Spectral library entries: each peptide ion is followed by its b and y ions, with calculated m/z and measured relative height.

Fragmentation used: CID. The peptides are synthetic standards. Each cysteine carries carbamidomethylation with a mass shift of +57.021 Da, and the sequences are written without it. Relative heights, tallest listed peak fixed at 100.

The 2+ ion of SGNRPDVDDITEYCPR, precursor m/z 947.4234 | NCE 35
272.172 1 y2
415.205 18 b4
432.202 3 y3
478.707 1 b9^2
512.258 2 b5
595.266 33 y4
627.284 64 b6
650.294 2 b12^2
724.308 4 y5
726.353 6 b7
731.826 1 b13^2
818.375 4 y13^2
825.356 11 y6
841.380 79 b8
875.397 5 y14^2
903.907 9 y15^2
938.440 100 y7
956.407 38 b9
1053.467 80 y8
1069.491 5 b10
1168.494 16 y9
1170.539 3 b11
1267.562 67 y10
1299.581 28 b12
1382.589 3 y11
1462.645 9 b13
1479.642 34 y12
1622.675 7 b14
1719.728 1 b15

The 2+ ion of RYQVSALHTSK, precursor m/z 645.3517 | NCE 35
234.145 9 y2
293.171 1 y5^2
317.669 4 b5^2
320.172 1 b2
335.193 25 y3
353.188 2 b6^2
448.230 3 b3
472.251 20 y4
478.259 40 b8^2
485.769 3 y9^2
528.783 100 b9^2
547.299 13 b4
567.301 6 y10^2
572.299 51 b10^2
585.336 13 y5
634.331 9 b5
656.373 3 y6
705.368 21 b6
743.405 12 y7
818.452 97 b7
842.473 4 y8
955.511 68 b8
970.532 3 y9
1056.558 18 b9
1133.595 5 y10
1143.591 5 b10

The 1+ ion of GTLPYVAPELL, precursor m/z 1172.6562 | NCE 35
374.229 1 y3
471.281 66 y4
532.277 3 b5
542.318 61 y5
631.345 13 b6
641.387 12 y6
702.382 52 b7
799.435 3 b8
901.503 100 y8
928.477 18 b9
1014.587 16 y9
1041.562 99 b10

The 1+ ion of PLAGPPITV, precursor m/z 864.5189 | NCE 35
339.203 2 b4
429.271 5 y4
436.255 17 b5
526.324 100 y5
533.308 4 b6
583.345 29 y6
646.392 68 b7
654.382 16 y7
747.440 52 b8
767.466 3 y8

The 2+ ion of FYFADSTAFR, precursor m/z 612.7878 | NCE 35
175.119 1 y1
311.139 30 b2
322.187 6 y2
384.188 1 y7^2
393.224 7 y3
458.207 25 b3
494.272 6 y4
529.245 9 b4
539.254 5 y9^2
581.304 19 y5
644.271 10 b5
696.331 32 y6
731.304 5 b6
767.368 41 y7
832.351 4 b7
903.388 3 b8
914.437 100 y8
1050.457 3 b9
1077.500 2 y9

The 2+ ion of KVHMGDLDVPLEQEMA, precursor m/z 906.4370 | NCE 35
365.230 1 b3
478.197 3 y4
496.270 2 b4
607.239 2 y5
668.318 9 b6
731.872 10 b13^2
781.403 6 b7
796.393 36 b14^2
817.376 84 y7
842.389 2 y15^2
861.913 100 b15^2
896.429 14 b8
916.444 6 y8
995.498 98 b9
1031.471 1 y9
1092.551 1 b10
1144.555 4 y10
1205.635 12 b11
1316.604 2 y12
1334.677 14 b12
1447.644 3 y13
1462.736 4 b13
1584.703 2 y14

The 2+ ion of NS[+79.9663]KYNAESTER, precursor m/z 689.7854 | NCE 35
304.162 2 y2
405.209 8 y3
410.144 3 b3
492.241 33 y4
549.265 57 y9^2
573.207 8 b4
602.730 2 b10^2
621.284 16 y5
632.764 100 y10^2
758.287 5 b6
806.364 23 y7
887.329 7 b7
969.427 44 y8
974.362 1 b8
1097.522 1 y9
1204.452 2 b10